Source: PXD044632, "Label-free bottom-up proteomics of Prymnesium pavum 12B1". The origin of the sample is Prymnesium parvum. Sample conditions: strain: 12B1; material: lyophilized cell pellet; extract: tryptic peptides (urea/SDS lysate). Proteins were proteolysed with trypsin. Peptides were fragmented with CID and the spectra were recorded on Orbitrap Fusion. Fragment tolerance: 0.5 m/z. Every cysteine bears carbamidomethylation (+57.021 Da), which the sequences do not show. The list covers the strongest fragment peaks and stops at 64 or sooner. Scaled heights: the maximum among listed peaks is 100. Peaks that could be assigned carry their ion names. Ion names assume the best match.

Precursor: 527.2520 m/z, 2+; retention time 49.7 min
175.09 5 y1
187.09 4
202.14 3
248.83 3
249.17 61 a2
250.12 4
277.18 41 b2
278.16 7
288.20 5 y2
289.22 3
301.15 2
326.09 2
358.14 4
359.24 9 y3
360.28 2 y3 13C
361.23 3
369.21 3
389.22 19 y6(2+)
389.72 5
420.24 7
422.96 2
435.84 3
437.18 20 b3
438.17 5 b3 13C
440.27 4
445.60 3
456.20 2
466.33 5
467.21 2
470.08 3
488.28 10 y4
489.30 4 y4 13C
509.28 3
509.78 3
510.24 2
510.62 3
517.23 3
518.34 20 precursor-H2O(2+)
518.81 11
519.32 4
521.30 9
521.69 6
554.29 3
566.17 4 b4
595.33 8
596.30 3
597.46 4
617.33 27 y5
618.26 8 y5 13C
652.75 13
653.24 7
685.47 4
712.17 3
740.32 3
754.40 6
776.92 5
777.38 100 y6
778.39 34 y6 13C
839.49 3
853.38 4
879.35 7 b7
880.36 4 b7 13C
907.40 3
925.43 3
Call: YLCEEAIR, high, 99%
Modified residues: only the fixed ones | Elemental formula: C45H72N12O15S | Calculated mass: 1052.4961 Da | Error: -6.3 ppm | Bond coverage: 6 of 7 | Source protein: Mg-protoporphyrin IX chelatase (AB1Y20_000090, A0AB34K4W5) | Location: 355-362 | Order taken from the database: Y1-L2